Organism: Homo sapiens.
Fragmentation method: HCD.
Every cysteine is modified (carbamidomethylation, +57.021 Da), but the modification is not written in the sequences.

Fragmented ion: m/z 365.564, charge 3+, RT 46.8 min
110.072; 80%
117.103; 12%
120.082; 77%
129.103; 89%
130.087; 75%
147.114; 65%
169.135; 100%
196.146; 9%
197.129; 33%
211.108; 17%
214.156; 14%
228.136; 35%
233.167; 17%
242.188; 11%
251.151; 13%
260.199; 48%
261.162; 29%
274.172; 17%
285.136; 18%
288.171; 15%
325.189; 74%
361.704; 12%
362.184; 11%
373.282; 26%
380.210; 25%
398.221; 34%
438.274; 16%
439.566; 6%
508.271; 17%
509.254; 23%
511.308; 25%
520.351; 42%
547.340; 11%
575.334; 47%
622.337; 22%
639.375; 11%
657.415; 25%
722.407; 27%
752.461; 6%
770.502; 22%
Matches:
1. PVQIHFLLK - confident
Modified residues: none | Calculated mass: 1093.6648 Da | Backbone bonds with an ion: 7 of 8
Fragment matches: 110.072 immonium H, 120.082 immonium F, 129.103 y(1)-H2O, 130.087 y(1)-NH3, 147.114 y(1), 169.135 a(2), 197.129 b(2), 228.136 internal-VQ, 233.167 internal-FL-CO, 242.188 y(2)-H2O, 251.151 internal-IH, 260.199 y(2), 261.162 internal-FL, 285.136 internal-HF, 288.171 b(5)++, 325.189 b(3), 361.704 b(6)++, 373.282 y(3), 398.221 internal-IHF, 438.274 b(4), 511.308 internal-IHFL, 520.351 y(4), 547.340 a(5), 575.334 b(5), 657.415 y(5), 722.407 b(6), 770.502 y(6)